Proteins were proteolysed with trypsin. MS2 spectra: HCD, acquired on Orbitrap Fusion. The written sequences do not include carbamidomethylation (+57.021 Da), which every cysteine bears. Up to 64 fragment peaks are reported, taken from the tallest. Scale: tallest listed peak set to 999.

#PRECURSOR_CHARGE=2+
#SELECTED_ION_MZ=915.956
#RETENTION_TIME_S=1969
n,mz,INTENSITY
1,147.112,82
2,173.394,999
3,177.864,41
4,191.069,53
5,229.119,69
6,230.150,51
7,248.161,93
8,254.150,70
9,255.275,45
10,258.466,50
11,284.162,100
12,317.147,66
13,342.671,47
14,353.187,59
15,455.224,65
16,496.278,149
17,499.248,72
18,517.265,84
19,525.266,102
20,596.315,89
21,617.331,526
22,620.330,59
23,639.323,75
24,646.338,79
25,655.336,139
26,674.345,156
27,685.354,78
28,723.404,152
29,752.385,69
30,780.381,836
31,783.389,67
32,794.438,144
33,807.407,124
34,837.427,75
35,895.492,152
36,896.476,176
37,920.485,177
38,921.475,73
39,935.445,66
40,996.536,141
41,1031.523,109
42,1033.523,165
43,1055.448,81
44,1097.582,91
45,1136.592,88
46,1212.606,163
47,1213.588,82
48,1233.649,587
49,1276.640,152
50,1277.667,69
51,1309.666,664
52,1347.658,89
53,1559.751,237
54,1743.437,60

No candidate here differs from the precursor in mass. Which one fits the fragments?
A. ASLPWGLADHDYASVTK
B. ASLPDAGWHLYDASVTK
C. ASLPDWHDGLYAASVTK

Choice B, ASLPDAGWHLYDASVTK. b and y ions matched: 6 for A, 13 for B and 6 for C.

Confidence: firm, 99%
Explained peaks:
147.112: y1
230.150: y2-H2O
248.161: y2
254.150: b3-H2O
517.265: y9 2+
620.330: y6
674.345: y12 2+
780.381: y14 2+
783.389: y7
896.476: y8
935.445: b9
1033.523: y9
1276.640: y11
1347.658: y12
1559.751: y14
Further peaks fit a co-eluting peptide: TSLSQPAPSPTAANLPDTTTAGAVSVYK/3 at m/z 915.80, with y4 496.278, b7 685.354, y7 723.404, y8 794.438, y9 895.492, y10 996.536, y11 1097.582, y12 1212.606, y13 1309.666